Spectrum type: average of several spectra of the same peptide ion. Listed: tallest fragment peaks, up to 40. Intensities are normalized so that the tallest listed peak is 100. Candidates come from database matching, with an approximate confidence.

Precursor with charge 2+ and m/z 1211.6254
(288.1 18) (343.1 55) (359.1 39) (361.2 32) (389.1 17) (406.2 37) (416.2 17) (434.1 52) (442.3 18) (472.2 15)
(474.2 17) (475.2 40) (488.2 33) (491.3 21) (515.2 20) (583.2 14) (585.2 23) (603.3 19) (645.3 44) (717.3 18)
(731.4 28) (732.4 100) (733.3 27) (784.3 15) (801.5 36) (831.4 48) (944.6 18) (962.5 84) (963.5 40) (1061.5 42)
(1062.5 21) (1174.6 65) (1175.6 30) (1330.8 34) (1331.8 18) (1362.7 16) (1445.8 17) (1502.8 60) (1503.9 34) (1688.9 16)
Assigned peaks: y4 (475.2) | y6 +GL (645.3) | y7 +S (732.4) | y8 +V (831.4) | y9 +M (962.5) | y10 +V (1061.5) | y11 +L (1174.6) | y13 +GV (1330.8) | y14 +D (1445.8) | y15 +G (1502.8) | y16 +W (1688.9) | b4 (434.1) | y3-NH3 (359.1) | y9-H2O (944.6) | b4-H2O (416.2) | b5-H2O (515.2) | b7-NH3 (717.3) | a4 (406.2) | y7 iso1 (733.3) | y9 iso1 (963.5) | y10 iso1 (1062.5) | y11 iso1 (1175.6) | y13 iso1 (1331.8) | y15 iso1 (1503.9)
Top candidate: TANFVNSWGDGVLVMVSGLVQTK [0.99]
PTMs: none
Share of listed intensity explained: 71%
Order not fixed by the main ion series: T1-F4, V5-S7, G11-V12, G18-L19, V20-K23

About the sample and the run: The sample was prepared from Zea mays. Which fragmentation method? HCD. The fragment scans are low resolution (about ±0.5 m/z).